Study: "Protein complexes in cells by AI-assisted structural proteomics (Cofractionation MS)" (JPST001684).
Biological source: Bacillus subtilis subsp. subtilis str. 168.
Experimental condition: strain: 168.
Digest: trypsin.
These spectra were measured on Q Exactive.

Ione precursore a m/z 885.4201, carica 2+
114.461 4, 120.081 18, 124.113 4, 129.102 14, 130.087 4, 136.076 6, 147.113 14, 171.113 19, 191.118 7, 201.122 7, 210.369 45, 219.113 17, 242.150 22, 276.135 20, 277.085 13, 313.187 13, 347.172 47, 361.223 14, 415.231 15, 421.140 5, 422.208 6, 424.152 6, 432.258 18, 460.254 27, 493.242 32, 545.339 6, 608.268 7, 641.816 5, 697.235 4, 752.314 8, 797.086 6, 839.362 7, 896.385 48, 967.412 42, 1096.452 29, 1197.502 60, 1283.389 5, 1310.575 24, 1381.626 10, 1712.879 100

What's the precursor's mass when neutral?
First m/z − 1.00728, then × 2: 1768.826 Da.

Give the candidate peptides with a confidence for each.
IGAFALTEAGSGSDAGSMK [confident, 99%]

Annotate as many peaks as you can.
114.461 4 unassigned, 120.081 18 Imm-F, 124.113 4 unassigned, 129.102 14 y(1)-H2O, 130.087 4 y(1)-NH3, 136.076 6 unassigned, 147.113 14 y(1), 171.113 19 b(2), 191.118 7 internal AF-CO, 201.122 7 unassigned, 210.369 45 unassigned, 219.113 17 internal AF, 242.150 22 b(3), 276.135 20 internal GAF, 277.085 13 unassigned, 313.187 13 unassigned, 347.172 47 y(3)-H2O, 361.223 14 unassigned, 415.231 15 unassigned, 421.140 5 unassigned, 422.208 6 y(4), 424.152 6 unassigned, 432.258 18 a(5), 460.254 27 b(5), 493.242 32 y(5), 545.339 6 unassigned, 608.268 7 y(6), 641.816 5 unassigned, 697.235 4 unassigned, 752.314 8 y(8), 797.086 6 unassigned, 839.362 7 y(9), 896.385 48 y(10), 967.412 42 y(11), 1096.452 29 y(12), 1197.502 60 y(13), 1283.389 5 unassigned, 1310.575 24 y(14), 1381.626 10 y(15), 1712.879 100 unassigned

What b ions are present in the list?
b2, b3 and b5.

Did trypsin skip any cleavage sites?
No missed sites.

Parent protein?
Acyl-CoA dehydrogenase (acdA, P45867), residues 120 to 138.

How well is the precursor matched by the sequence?
We calculate m/z 885.4224, so the error is -2.6 ppm.